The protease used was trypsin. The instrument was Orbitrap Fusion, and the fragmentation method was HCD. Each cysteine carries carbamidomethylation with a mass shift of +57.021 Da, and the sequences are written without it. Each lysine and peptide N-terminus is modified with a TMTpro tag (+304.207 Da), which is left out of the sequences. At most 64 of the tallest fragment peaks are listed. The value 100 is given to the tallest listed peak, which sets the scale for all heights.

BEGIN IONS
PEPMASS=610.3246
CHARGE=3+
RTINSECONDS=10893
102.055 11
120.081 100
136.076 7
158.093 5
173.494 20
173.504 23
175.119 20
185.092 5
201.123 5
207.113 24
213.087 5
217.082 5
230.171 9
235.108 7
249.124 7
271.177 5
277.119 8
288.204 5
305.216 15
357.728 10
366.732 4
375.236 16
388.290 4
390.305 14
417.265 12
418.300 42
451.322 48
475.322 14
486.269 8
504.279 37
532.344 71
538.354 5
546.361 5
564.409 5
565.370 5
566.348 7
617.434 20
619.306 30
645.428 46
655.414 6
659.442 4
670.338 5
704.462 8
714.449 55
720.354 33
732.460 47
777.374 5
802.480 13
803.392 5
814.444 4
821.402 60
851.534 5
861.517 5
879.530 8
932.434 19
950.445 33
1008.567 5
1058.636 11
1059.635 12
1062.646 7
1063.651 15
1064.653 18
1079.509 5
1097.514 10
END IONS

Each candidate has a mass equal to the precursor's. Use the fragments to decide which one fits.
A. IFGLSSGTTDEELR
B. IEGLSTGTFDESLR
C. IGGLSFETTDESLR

C, namely IGGLSFETTDESLR. b and y ion matches: 4 for A, 6 for B and 16 for C.

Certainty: 0.99
Identified fragments:
  175.119 y1
  288.204 y2
  375.236 y3
  504.279 y4
  619.306 y5
  720.354 y6
  821.402 y7
  950.445 y8
  1097.514 y9
  418.300 b1
  475.322 b2
  532.344 b3
  645.428 b4
  732.460 b5
  879.530 b6
  1008.567 b7
  158.093 y1-NH3
  271.177 y2-NH3
  486.269 y4-H2O
  803.392 y7-H2O
  932.434 y8-H2O
  1079.509 y9-H2O
  714.449 b5-H2O
  861.517 b6-H2O
  390.305 a1
  617.434 a4
  704.462 a5
  851.534 a6
  201.123 internal-LS
  207.113 internal-SF-CO
  217.082 internal-TD
  235.108 internal-SF
  249.124 internal-FE-CO
  277.119 internal-FE
  102.055 Imm-E
  120.081 Imm-F
  305.216 whole tag